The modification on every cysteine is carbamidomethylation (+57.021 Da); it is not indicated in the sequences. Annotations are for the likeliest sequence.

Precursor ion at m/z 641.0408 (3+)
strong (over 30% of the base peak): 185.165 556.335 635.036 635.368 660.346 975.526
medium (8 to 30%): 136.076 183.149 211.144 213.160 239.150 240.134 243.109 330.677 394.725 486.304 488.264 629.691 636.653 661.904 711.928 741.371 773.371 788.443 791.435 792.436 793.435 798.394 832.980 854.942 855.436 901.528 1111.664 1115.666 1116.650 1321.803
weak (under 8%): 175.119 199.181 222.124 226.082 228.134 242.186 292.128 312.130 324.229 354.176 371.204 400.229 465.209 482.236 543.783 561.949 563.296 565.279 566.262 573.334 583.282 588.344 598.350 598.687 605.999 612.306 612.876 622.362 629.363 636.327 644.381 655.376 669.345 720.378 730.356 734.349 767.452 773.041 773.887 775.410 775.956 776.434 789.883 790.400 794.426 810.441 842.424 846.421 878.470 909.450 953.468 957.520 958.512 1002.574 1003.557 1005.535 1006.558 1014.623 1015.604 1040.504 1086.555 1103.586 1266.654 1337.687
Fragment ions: 175.119 (y1 +R) | 400.229 (y4 +AGP) | 563.296 (y5 +Y) | 660.346 (y6 +P) | 330.677 (y6++) | 788.443 (y7 +K) | 394.725 (y7++) | 901.528 (y8 +I) | 1111.664 (y10 +PL) | 556.335 (y10++) | 612.876 (y11++ +L) | 1321.803 (y12 +P) | 711.928 (y13++ +T) | 775.956 (y14++ +Q) | 832.980 (y15++ +N) | 598.350 (y16+++ +K) | 371.204 (b3 +QKN) | 810.441 (b7) | 767.452 (y14-NH3++) | 239.150 (b2-H2O) | 240.134 (b2-NH3) | 354.176 (b3-NH3) | 482.236 (b4-NH3) | 583.282 (b5-NH3) | 792.436 (b7-H2O) | 1002.574 (b9-H2O) | 1003.557 (b9-NH3) | 1115.666 (b10-H2O) | 1116.650 (b10-NH3) | 635.036 (p-H2O+++) | 635.368 (p-NH3+++) | 183.149 (int(PL-CO)) | 211.144 (int(PL)) | 242.186 (int(IK)) | 243.109 (int(NQ)) | 292.128 (int(YAG)) | 324.229 (int(LPL)) | 136.076 (Y immonium) | 598.687 (y16+++ isotope)
Matches: {"QKNQTPLPLIKPYAGPR": 0.99}
Formula: C88H145N25O23
Precursor error: +3.1 ppm
Share of listed intensity explained: 53%
Backbone bonds with an ion: 13 of 16
Protein match: Transcription initiation factor TFIID subunit 9B (TAF9B, Q9HBM6)
Position in protein: 98-114
Species: Homo sapiens
Measured neutral mass: 1920.101 Da
Order taken from the database: P8-L9, A14-P16

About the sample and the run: The sample was taken from Homo sapiens. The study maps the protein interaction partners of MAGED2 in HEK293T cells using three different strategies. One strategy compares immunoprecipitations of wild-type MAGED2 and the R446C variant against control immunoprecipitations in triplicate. The sample: strain: HEK293T; material: cells. Enzyme: trypsin. Frag. method: HCD.